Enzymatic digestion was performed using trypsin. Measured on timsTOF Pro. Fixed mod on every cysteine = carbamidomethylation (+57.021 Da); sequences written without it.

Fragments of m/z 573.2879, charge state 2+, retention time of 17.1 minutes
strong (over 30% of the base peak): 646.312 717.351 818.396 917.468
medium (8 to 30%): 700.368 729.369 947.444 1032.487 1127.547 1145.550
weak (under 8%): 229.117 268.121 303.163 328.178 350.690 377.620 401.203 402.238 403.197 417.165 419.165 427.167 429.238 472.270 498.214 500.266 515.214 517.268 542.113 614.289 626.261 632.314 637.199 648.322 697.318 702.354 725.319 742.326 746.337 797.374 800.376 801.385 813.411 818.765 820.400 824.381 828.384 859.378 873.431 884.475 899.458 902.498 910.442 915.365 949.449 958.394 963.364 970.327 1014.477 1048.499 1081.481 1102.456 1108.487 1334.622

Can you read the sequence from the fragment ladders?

The precursor is at m/z 573.2879, its charge is 2+, and its neutral mass is 1144.561 Da.

Beginning at water plus a proton (19.018), read the y ions from the C-terminus:
y? 402.238: +383.220 = an unread stretch
y? 517.268: +115.030 = D
y? 646.312: +129.044 = E
y? 717.351: +71.039 = A
y? 818.396: +101.045 = T
y? 917.468: +99.072 = V
y? 1032.487: +115.019 = D
MH+ - last y ion: 113.08 = L/I

b-ion ladder, read starting at the N-terminus, from a single proton (1.007):
b2 229.117: +228.110 = possibly D + L/I, or E + V, or M + P (order not shown)
b4 429.238: +200.121 = possibly L/I + S, or T + V (order not shown)
b5 500.266: +71.028 = A

These steps get as far as LDVTAED[383.220], leaving the gaps open. L is written for L/I.

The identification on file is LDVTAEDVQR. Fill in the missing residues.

383.220 = VQR (calculated 383.228)
Whole peptide: calculated 1144.572 Da, measured 1144.561.

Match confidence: confident
Peaks accounted for: 402.238 [y3], 517.268 [y4], 646.312 [y5], 717.351 [y6], 818.396 [y7], 917.468 [y8], 1032.487 [y9], 229.117 [b2], 429.238 [b4], 500.266 [b5], 800.376 [y7-H2O], 801.385 [y7-NH3], 899.458 [y8-H2O], 1014.477 [y9-H2O], 401.203 [int. VTAE]